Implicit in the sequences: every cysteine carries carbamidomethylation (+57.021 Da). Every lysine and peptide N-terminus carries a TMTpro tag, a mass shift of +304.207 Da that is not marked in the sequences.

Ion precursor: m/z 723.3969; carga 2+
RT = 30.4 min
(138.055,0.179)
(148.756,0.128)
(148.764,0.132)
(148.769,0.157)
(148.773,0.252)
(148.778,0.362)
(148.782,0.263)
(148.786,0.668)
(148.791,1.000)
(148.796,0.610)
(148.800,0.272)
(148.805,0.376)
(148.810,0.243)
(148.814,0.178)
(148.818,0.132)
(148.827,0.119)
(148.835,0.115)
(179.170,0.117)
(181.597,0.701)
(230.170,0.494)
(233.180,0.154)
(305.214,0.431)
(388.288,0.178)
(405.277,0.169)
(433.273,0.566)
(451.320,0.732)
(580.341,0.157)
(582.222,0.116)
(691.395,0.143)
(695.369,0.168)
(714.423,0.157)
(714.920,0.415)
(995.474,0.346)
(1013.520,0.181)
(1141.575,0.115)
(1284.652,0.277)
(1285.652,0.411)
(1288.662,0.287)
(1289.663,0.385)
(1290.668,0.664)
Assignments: 451.32 -> y1 +K | 1013.52 -> y6 | 433.27 -> b1 +Q | 580.34 -> b2 +F | 695.37 -> b3 +S(+27.99) | 995.47 -> b6 +AND | 405.28 -> a1 | 305.21 -> cleaved tag
First choice: QFS(+27.99)ANDK, probability 0.90
Monoisotopic mass: 1444.7807 Da
Explained intensity: 22%
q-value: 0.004
Protein: Phosphoglucomutase-1 (Pgm1, Q9D0F9)
Organism: Mus musculus

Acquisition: Species of origin: Mus musculus. The proteins were cleaved with trypsin. Fragmentation was carried out by HCD, with Orbitrap Eclipse as the instrument.